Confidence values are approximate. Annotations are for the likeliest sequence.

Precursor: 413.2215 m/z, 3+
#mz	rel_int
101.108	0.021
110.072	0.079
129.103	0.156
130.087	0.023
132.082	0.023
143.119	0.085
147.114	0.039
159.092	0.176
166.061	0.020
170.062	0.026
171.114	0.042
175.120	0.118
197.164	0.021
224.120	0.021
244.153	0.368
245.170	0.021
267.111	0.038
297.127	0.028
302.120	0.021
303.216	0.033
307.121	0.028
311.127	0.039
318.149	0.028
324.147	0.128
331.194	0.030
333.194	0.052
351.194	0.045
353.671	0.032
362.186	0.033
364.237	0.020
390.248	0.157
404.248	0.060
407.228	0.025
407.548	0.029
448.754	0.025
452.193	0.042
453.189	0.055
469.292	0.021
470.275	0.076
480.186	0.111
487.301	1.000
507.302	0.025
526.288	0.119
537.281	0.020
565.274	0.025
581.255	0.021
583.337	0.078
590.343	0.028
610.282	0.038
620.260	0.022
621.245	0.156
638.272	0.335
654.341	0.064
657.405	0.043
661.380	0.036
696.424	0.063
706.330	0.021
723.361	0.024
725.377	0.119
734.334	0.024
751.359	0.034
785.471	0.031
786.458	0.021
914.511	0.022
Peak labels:
175.120 y1
303.216 y2
390.248 y3
487.301 y4
244.153 y4(2+)
657.405 y6
785.471 y7
914.511 y8
526.288 y9(2+)
351.194 y9(3+)
324.147 b2
453.189 b3
581.255 b4
638.272 b5
751.359 b6
469.292 y4-18
470.275 y4-17
448.754 y8-18(2+)
620.260 b5-18
621.245 b5-17
311.127 b5-17(2+)
734.334 b6-17
723.361 a6
407.548 precursor-17(3+)
143.119 int(GL-28)
171.114 int(GL)
267.111 int(HE)
452.193 int(HEQG)
101.108 immonium K
110.072 immonium H
159.092 immonium W
Interpretation: WHEQGLPSKR (near certain)
Calculated monoisotopic mass: 1236.6364 Da; Matched intensity: 72%; Backbone bonds with an ion: 9 of 9; Source protein: UDP-glucose 4-epimerase (galE, A0A4P6HMU2); Protein positions: 320-329; Neutral mass: 1236.643 Da; Order taken from the database: none

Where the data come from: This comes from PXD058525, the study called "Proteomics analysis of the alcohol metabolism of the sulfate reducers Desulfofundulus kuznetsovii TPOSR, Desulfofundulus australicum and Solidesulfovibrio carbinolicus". Sample details: material: cells; genotype: wild type; treatment: electron donor: methanol; dose: 20 mM; medium: sulfate basal medium with cobalt and vitamin B12; time: mid-exponential phase. The protease here was trypsin. Instrument and fragmentation method: Orbitrap Exploris 480, HCD.